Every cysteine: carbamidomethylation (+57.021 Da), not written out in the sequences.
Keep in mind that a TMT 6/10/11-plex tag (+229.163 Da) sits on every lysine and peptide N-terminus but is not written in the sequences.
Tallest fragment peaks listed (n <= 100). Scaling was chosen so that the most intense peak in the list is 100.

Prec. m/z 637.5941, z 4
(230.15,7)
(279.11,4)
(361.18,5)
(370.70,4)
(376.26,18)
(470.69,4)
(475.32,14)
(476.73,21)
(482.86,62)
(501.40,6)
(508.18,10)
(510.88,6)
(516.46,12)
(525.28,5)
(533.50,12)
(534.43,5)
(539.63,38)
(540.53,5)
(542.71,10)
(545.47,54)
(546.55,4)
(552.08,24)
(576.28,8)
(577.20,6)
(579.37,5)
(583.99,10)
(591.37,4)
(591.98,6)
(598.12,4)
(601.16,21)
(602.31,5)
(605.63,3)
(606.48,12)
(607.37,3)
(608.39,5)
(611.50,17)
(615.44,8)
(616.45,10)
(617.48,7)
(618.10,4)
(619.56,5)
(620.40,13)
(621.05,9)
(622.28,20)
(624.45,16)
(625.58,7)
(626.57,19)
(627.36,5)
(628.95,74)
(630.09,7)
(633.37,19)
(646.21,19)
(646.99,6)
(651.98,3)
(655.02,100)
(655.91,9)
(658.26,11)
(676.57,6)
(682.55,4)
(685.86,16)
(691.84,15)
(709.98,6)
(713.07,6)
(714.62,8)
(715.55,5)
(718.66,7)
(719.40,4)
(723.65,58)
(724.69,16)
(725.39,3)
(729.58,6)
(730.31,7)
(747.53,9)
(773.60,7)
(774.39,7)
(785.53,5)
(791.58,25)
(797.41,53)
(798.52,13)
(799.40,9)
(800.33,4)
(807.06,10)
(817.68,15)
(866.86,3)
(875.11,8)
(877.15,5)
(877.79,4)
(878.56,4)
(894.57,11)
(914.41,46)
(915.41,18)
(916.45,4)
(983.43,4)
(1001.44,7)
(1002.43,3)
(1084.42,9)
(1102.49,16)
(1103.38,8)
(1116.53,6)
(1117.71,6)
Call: MFQYDSTHGKFNGTVK
Conf.: 99%
PTMs: only the fixed ones; Molecular formula: C107[13C]12H182N25[15N]3O31S; Theoretical neutral mass: 2546.3560 Da; Matched intensity: 51%; Order not shown by the fragments: Q3-Y4
What each peak is:
m/z 376.26: y1
m/z 475.32: y2
m/z 576.28: y3
m/z 633.37: y4
m/z 747.53: y5
m/z 894.57: y6
m/z 626.57: y7^2
m/z 655.02: y8^2
m/z 723.65: y9^2
m/z 482.86: y9^3
m/z 516.46: y10^3
m/z 817.68: y11^2
m/z 545.47: y11^3
m/z 875.11: y12^2
m/z 583.99: y12^3
m/z 361.18: b1
m/z 508.18: b2
m/z 914.41: b5
m/z 1001.44: b6
m/z 1102.49: b7
m/z 620.40: b8^2
m/z 601.16: b11^3
m/z 658.26: b13^3
m/z 691.84: b14^3
m/z 616.45: y4-17
m/z 983.43: b6-18
m/z 1084.42: b7-18
m/z 611.50: b8-18^2
m/z 608.39: a3
m/z 552.08: b10^3 or b7^2
m/z 915.41: b5+i
m/z 1002.43: b6+i
m/z 1103.38: b7+i

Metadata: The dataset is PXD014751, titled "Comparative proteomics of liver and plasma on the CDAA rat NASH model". The biological material was derived from Rattus norvegicus. Proteolysis was carried out with trypsin. The spectra come from Orbitrap Fusion Lumos, and fragmentation was by CID. The fragment scans are low resolution (about ±0.5 m/z).